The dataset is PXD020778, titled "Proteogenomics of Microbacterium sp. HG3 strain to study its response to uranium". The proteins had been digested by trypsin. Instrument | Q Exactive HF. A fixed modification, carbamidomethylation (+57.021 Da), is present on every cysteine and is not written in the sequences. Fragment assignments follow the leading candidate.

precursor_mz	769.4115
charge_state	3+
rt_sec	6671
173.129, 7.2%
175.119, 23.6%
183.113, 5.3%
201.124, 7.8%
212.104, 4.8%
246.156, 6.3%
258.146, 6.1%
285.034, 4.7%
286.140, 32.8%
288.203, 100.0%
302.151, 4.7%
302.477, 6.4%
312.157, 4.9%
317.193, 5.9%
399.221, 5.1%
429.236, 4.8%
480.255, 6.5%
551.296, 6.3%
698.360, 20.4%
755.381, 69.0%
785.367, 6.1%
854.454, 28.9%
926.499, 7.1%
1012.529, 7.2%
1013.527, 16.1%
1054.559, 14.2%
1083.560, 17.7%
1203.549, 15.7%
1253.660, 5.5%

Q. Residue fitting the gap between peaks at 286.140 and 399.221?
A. Subtraction gives 113.081, which matches the residue mass of leucine or isoleucine (L/I) (113.084).

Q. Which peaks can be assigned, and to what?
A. 175.119 is y1 | 246.156 is y2 | 317.193 is y3 | 480.255 is y4 | 551.296 is y5 | 698.360 is y6 | 854.454 is y8 | 1012.529 is y10 | 1083.560 is y11 | 1253.660 is y13 | 286.140 is b3 | 399.221 is b4 | 755.381 is b8 | 258.146 is a3

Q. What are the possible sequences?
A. GVEITTGPLGQGLASAVGFAYAAR
Confidence: high
Competing matches: none found

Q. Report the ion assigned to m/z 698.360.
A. That peak, m/z 698.360, is y6: the last 6 residues (FAYAAR), charge 1+.

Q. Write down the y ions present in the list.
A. y1, y2, y3, y4, y5, y6, y8, y10, y11 and y13.

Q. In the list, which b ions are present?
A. b3, b4 and b8.

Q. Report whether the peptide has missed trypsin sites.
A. No, none.